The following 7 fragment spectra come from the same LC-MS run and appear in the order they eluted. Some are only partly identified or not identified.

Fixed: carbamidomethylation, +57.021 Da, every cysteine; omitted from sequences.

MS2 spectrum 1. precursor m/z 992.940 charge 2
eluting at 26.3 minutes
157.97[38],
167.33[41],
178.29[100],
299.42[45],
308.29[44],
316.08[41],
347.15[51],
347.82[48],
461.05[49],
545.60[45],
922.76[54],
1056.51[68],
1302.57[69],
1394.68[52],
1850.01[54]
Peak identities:
| m/z | ion |
|---|---|
| 1056.51 | y10 |
| 1302.57 | y12 |
Peptide matches: {"GQGPDEVMDGASGENEHKK": "weak"}

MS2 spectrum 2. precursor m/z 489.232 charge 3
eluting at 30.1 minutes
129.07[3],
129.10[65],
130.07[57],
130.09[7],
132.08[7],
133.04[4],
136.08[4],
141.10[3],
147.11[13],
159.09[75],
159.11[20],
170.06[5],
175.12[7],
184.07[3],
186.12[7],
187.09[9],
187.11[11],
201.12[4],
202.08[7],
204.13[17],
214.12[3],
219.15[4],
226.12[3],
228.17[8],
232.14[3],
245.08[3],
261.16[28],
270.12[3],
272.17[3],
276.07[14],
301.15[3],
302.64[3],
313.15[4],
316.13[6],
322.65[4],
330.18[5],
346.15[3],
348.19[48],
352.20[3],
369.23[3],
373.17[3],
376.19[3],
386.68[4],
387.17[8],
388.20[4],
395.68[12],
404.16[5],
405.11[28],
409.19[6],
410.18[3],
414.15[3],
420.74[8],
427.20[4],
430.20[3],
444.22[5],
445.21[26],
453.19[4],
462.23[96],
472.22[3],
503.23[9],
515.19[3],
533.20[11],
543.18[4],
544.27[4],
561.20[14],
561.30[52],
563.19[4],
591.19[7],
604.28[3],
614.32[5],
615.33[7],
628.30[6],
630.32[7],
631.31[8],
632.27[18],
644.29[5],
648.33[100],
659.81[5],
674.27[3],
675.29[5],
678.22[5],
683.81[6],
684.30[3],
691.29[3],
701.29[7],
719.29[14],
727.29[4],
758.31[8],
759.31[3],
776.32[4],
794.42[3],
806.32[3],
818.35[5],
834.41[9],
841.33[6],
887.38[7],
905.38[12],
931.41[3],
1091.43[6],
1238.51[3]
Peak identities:
| m/z | ion |
|---|---|
| 147.11 | y1 |
| 204.13 | y2 |
| 261.16 | y3 |
| 348.19 | y4 |
| 462.23 | y5 |
| 561.30 | y6 |
| 648.33 | y7 |
| 834.41 | y8 |
| 1238.51 | y11 |
| 683.81 | y12²⁺ |
| 228.17 | b2 |
| 388.20 | b3 |
| 503.23 | b4 |
| 632.27 | b5 |
| 818.35 | b6 |
| 905.38 | b7 |
| 453.19 | b7²⁺ |
| 129.10 | y1-H2O |
| 130.09 | y1-NH3 |
| 186.12 | y2-H2O |
| 187.11 | y2-NH3 |
| 330.18 | y4-H2O |
| 444.22 | y5-H2O |
| 445.21 | y5-NH3 |
| 544.27 | y6-NH3 |
| 630.32 | y7-H2O |
| 631.31 | y7-NH3 |
| 675.29 | y12-NH3²⁺ |
| 887.38 | b7-H2O |
| 604.28 | a5 |
| 184.07 | internal NS-H2O |
| 202.08 | internal NS |
| 214.12 | internal VN |
| 245.08 | internal DE |
| 276.07 | internal CD |
| 301.15 | internal SVN |
| 316.13 | internal EW |
| 404.16 | internal KCD |
| 405.11 | internal CDE |
| 533.20 | internal KCDE |
| 591.19 | internal CDEW |
| 133.04 | imm. C(cam) |
| 159.09 | imm. W |
Peptide matches: {"VKCDEWSVNSGGK": "very strong"}

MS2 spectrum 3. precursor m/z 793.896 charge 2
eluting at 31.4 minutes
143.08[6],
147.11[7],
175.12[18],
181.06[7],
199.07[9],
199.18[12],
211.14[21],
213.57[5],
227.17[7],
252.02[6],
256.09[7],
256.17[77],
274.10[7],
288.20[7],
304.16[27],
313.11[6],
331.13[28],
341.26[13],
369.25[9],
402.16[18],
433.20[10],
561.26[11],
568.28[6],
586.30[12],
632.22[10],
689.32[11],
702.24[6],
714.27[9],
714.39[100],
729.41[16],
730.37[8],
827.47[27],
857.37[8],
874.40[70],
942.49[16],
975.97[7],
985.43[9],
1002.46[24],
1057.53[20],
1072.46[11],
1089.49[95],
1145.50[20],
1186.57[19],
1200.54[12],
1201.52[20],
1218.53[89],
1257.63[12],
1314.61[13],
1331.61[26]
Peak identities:
| m/z | ion |
|---|---|
| 175.12 | y1 |
| 304.16 | y2 |
| 433.20 | y3 |
| 561.26 | y4 |
| 689.32 | y5 |
| 874.40 | y7 |
| 1002.46 | y8 |
| 1089.49 | y9 |
| 1218.53 | y10 |
| 1331.61 | y11 |
| 143.08 | b2 |
| 256.17 | b3 |
| 369.25 | b4 |
| 857.37 | y7-NH3 |
| 985.43 | y8-NH3 |
| 1072.46 | y9-NH3 |
| 1200.54 | y10-H2O |
| 1201.52 | y10-NH3 |
| 1314.61 | y11-NH3 |
| 341.26 | a4 |
| 199.18 | internal LI-CO |
| 227.17 | internal LI |
| 402.16 | internal ESQG |
Peptide matches: {"AALIESQGQQQEER": "very strong"}

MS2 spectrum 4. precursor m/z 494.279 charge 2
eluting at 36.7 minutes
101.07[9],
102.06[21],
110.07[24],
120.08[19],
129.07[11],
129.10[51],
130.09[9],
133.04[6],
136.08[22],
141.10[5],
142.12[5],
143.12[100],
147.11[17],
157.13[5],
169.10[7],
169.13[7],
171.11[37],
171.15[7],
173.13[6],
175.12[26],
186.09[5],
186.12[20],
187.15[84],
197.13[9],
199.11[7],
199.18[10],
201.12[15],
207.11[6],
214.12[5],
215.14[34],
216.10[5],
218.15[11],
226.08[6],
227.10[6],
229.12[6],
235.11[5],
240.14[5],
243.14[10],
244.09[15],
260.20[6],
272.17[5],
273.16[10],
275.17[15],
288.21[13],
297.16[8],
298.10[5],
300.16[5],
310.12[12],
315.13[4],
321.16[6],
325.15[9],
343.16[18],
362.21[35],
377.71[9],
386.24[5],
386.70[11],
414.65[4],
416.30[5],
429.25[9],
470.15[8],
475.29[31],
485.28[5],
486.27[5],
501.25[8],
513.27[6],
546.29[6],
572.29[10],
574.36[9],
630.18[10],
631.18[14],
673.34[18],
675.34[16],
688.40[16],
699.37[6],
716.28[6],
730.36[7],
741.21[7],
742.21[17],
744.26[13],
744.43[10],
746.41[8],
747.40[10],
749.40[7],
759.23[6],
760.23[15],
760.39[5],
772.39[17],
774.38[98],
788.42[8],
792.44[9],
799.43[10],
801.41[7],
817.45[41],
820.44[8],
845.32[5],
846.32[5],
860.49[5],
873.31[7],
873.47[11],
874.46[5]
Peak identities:
| m/z | ion |
|---|---|
| 218.15 | y2 |
| 275.17 | y3 |
| 362.21 | y4 |
| 475.29 | y5 |
| 574.36 | y6 |
| 688.40 | y7 |
| 817.45 | y8 |
| 171.11 | b2 |
| 300.16 | b3 |
| 513.27 | b5 |
| 201.12 | y2-NH3 |
| 799.43 | y8-H2O |
| 143.12 | a2 |
| 485.28 | parent-H2O²⁺ |
| 273.16 | internal SGK |
| 325.15 | internal VEN-H2O |
| 343.16 | internal VEN |
| 386.24 | internal LSGK |
| 102.06 | imm. E |
Peptide matches: {"AVENVLSGKA": "very strong"}

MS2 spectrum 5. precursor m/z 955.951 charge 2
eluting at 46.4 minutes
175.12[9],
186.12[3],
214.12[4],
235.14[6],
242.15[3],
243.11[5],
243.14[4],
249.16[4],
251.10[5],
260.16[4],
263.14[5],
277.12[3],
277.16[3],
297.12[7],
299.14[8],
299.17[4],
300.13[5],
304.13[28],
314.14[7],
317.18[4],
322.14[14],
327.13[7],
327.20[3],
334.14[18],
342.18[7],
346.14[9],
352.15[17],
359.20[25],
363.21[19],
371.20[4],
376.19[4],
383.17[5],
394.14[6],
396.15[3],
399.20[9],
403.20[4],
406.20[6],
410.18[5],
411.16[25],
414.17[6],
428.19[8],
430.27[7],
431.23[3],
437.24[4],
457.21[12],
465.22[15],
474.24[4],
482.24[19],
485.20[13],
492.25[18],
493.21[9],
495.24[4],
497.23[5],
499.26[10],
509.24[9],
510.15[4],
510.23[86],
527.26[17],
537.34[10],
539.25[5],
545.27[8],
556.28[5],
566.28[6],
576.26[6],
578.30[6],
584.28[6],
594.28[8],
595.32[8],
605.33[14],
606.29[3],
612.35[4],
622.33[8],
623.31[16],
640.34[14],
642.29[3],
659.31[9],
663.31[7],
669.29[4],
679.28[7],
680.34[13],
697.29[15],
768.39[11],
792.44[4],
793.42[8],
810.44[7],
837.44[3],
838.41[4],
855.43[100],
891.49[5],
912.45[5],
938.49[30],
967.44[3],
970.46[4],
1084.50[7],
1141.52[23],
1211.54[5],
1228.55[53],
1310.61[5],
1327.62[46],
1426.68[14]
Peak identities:
| m/z | ion |
|---|---|
| 175.12 | y1 |
| 359.20 | y3 |
| 545.27 | y5 |
| 659.31 | y6 |
| 855.43 | y8 |
| 970.46 | y9 |
| 1084.50 | y10 |
| 1141.52 | y11 |
| 1228.55 | y12 |
| 1327.62 | y13 |
| 1426.68 | y14 |
| 322.14 | b3 |
| 485.20 | b4 |
| 584.28 | b5 |
| 342.18 | y3-NH3 |
| 527.26 | y5-H2O |
| 642.29 | y6-NH3 |
| 838.41 | y8-NH3 |
| 1211.54 | y12-NH3 |
| 1310.61 | y13-NH3 |
| 304.13 | b3-H2O |
| 457.21 | a4 |
| 556.28 | a5 |
| 396.15 | internal SYY-H2O |
| 414.17 | internal SYY |
| 497.23 | internal PVNGE |
Peptide matches: {"ASYYVVSGNDPVNGEPSR": "very strong"}

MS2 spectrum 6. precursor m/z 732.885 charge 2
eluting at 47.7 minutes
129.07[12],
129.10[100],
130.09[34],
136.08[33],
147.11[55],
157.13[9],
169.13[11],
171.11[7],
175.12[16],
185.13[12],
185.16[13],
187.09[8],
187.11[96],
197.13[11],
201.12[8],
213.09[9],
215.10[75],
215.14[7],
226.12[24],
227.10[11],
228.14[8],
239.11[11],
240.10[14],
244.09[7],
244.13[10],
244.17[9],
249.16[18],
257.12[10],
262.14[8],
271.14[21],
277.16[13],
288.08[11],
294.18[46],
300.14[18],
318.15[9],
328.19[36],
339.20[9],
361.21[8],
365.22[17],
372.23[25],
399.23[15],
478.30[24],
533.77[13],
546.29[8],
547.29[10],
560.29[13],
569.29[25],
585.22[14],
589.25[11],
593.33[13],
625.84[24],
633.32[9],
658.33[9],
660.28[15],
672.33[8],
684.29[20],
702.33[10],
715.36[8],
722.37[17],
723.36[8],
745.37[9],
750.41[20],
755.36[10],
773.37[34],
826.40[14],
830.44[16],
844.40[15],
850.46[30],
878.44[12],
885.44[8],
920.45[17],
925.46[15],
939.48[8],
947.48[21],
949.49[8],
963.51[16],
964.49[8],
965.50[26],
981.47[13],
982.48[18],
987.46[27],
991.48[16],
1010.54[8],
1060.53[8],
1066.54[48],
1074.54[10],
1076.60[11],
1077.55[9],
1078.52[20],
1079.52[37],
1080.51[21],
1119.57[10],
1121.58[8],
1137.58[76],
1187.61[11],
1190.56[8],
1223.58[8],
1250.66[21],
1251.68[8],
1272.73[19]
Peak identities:
| m/z | ion |
|---|---|
| 147.11 | y1 |
| 294.18 | y2 |
| 365.22 | y3 |
| 478.30 | y4 |
| 593.33 | y5 |
| 722.37 | y6 |
| 850.46 | y7 |
| 965.50 | y8 |
| 1066.54 | y9 |
| 533.77 | y9²⁺ |
| 1137.58 | y10 |
| 569.29 | y10²⁺ |
| 1250.66 | y11 |
| 625.84 | y11²⁺ |
| 215.10 | b2 |
| 328.19 | b3 |
| 399.23 | b4 |
| 987.46 | b9 |
| 129.10 | y1-H2O |
| 130.09 | y1-NH3 |
| 277.16 | y2-NH3 |
| 947.48 | y8-H2O |
| 1119.57 | y10-H2O |
| 560.29 | y10-H2O²⁺ |
| 187.11 | a2 |
| 157.13 | internal IA-CO |
| 185.13 | internal IA |
| 244.13 | internal DK |
Peptide matches: {"DVIATDKEDIAFK": "very strong"}

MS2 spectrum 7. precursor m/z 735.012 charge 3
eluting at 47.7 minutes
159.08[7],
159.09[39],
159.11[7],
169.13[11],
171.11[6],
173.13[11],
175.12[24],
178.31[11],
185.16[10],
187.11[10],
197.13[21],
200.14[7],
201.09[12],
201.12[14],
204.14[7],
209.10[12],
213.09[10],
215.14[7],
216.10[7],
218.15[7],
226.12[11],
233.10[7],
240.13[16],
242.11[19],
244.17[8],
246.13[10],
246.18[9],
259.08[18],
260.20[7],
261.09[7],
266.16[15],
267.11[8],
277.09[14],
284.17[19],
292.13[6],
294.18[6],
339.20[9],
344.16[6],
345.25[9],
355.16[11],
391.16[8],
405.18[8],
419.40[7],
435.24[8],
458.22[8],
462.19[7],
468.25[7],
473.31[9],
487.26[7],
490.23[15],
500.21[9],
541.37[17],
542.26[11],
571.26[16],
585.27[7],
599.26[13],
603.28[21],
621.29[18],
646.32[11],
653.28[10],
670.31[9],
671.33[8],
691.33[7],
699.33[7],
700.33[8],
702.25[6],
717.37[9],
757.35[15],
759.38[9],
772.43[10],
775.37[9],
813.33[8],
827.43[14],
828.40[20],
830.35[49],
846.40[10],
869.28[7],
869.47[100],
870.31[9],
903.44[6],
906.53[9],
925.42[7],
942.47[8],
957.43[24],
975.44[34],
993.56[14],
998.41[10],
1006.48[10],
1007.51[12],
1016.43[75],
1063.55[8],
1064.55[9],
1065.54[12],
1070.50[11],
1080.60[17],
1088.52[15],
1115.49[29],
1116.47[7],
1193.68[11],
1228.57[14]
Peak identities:
| m/z | ion |
|---|---|
| 284.17 | y2 |
| 542.26 | y4 |
| 670.31 | y5 |
| 830.35 | y6 |
| 1016.43 | y7 |
| 1115.49 | y8 |
| 1228.57 | y9 |
| 201.09 | b2 |
| 458.22 | b4 |
| 621.29 | b5 |
| 775.37 | b7 |
| 846.40 | b8 |
| 975.44 | b9 |
| 1088.52 | b10 |
| 266.16 | y2-H2O |
| 653.28 | y5-NH3 |
| 813.33 | y6-NH3 |
| 998.41 | y7-H2O |
| 500.21 | y7-NH3²⁺ |
| 603.28 | b5-H2O |
| 700.33 | b6-H2O |
| 757.35 | b7-H2O |
| 828.40 | b8-H2O |
| 957.43 | b9-H2O |
| 226.12 | internal PGA |
| 468.25 | internal PGAEL |
| 159.09 | imm. W |
Peptide matches: {"EAEKYPGAELVWCQEEHK": "very strong"}

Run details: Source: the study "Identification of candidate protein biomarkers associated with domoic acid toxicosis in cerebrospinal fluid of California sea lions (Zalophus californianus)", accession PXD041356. The sample was taken from Zalophus californianus. Proteomics of cerebrospinal fluid from stranded California sea lions to find candidate biomarkers of domoic acid toxicosis. Animals were grouped as acute toxicosis (n=8), chronic toxicosis (n=19) or no toxicosis (n=13), with 40 post-mortem CSF samples analysed label-free. Enzyme used for proteolysis: trypsin. Tandem mass spectra were obtained on Orbitrap Fusion Lumos.